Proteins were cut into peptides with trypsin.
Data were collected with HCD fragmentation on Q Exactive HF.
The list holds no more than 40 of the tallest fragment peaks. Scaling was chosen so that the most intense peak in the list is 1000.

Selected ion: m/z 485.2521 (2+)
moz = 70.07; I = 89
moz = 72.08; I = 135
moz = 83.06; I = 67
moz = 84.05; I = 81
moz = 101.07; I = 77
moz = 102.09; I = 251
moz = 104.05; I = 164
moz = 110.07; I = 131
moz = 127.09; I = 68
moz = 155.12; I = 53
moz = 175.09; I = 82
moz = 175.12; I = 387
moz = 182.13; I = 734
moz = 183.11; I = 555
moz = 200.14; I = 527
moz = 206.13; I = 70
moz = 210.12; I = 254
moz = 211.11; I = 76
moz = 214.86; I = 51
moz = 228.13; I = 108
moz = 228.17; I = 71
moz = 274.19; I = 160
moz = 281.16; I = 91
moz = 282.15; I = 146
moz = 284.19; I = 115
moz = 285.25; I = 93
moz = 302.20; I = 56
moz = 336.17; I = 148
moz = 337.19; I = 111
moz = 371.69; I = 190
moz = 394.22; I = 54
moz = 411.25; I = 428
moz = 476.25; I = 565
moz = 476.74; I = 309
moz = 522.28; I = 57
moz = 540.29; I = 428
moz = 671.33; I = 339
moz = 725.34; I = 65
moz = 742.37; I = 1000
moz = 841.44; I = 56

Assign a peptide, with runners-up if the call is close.
QVAMEHVR
Reliability: 0.99

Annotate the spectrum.
y6 = 742.37, precursor-H2O^2 = 476.25, a2 = 200.14, y3 = 411.25, y4 = 540.29, y1 = 175.12, y5 = 671.33, precursor-NH3^2 = 476.74, b2-H2O = 210.12, y6^2 = 371.69, immonium M = 104.05, y2 = 274.19, y5^2 = 336.17, b3-NH3 = 282.15, immonium V = 72.08, immonium H = 110.07, b2 = 228.13, b3-H2O = 281.16, immonium E-H2O = 84.05, a1 = 101.07, b2-NH3 = 211.11, y6-NH3 = 725.34, y4-H2O = 522.28, y7 = 841.44, y3-NH3 = 394.22

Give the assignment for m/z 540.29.
The signal at m/z 540.29 corresponds to y4, namely the last 4 residues (EHVR), charge 1+.

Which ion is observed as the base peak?
That peak, m/z 742.37, is y6: the last 6 residues (AMEHVR), charge 1+.

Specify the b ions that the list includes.
b2.